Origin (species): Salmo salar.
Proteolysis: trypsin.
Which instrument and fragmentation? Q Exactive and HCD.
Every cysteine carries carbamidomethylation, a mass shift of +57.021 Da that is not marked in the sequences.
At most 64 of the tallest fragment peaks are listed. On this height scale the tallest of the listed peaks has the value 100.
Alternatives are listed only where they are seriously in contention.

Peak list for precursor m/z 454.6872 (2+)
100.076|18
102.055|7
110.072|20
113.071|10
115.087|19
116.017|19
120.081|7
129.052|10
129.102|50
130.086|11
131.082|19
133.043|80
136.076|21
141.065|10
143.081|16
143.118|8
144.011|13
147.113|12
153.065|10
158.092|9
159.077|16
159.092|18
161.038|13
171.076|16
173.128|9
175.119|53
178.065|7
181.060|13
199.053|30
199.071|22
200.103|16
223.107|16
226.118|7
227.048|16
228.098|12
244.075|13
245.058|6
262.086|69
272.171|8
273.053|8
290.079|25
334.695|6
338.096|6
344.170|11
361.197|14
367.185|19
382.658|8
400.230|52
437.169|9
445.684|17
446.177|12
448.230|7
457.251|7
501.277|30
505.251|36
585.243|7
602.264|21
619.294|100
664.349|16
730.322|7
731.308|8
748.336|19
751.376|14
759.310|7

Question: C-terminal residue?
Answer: Arginine, i.e. R.

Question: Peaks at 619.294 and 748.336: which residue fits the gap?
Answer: Peak-to-peak difference 129.042; matches glutamate (E), residue mass 129.043.

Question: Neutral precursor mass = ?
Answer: 907.360 Da, i.e. (m/z − 1.00728) × 2.

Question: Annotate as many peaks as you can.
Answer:
m/z 175.119: y1+
m/z 361.197: y2+
m/z 448.230: y3+
m/z 505.251: y4+
m/z 619.294: y5+
m/z 748.336: y6+
m/z 290.079: b2+
m/z 158.092: y1-NH3+
m/z 344.170: y2-NH3+
m/z 602.264: y5-NH3+
m/z 730.322: y6-H2O+
m/z 731.308: y6-NH3+
m/z 133.043: a1+
m/z 262.086: a2+
m/z 445.684: parent-H2O++
m/z 446.177: parent-NH3++
m/z 102.055: imm(E)
m/z 159.092: imm(W)

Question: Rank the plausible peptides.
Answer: CENGSWR (high, 99%)